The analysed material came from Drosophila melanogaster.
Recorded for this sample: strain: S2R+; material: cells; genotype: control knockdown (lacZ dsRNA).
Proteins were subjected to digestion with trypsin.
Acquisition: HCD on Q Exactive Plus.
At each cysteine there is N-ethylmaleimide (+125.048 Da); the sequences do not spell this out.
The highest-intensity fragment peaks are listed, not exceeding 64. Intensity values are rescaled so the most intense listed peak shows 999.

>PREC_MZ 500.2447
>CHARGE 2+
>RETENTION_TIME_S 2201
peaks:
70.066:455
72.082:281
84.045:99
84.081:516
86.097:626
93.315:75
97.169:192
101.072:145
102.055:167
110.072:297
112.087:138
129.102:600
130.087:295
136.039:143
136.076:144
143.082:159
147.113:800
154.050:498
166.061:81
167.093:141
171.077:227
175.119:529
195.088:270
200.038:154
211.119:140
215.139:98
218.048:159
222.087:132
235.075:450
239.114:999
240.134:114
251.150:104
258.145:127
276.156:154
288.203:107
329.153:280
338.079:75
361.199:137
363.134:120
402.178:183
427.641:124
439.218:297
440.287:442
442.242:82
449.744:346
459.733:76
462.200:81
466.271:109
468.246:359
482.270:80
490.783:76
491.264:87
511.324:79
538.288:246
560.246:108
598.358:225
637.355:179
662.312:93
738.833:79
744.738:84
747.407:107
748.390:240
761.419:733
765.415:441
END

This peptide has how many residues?
Peptide length = 8 residues.

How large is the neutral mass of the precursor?
998.475 Da, from (m/z − 1.00728) × 2.

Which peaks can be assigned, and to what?
72.08 -> imm V, 84.05 -> imm E-H2O, 84.08 -> imm K-NH3, 101.07 -> imm Q, 102.06 -> imm E, 129.10 -> y1-H2O, 130.09 -> y1-NH3, 136.08 -> imm Y, 147.11 -> y1, 171.08 -> b2-CH4SO, 235.08 -> b2, 258.15 -> y2-H2O, 276.16 -> y2, 363.13 -> b3, 439.22 -> y3, 462.20 -> b4, 468.25 -> prec-CH4SO 2+, 538.29 -> y4, 637.36 -> y5, 747.41 -> y6-H2O, 748.39 -> y6-NH3, 765.42 -> y6

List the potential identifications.
  SM(ox)QVVYEK, 99%
Further peaks fit a co-eluting peptide: THYSAPPVK, charge 2, m/z 500.27; its peaks: 239.11 -> b2, 402.18 -> b3, 440.29 -> y4, 511.32 -> y5, 560.25 -> b5, 598.36 -> y6, 761.42 -> y7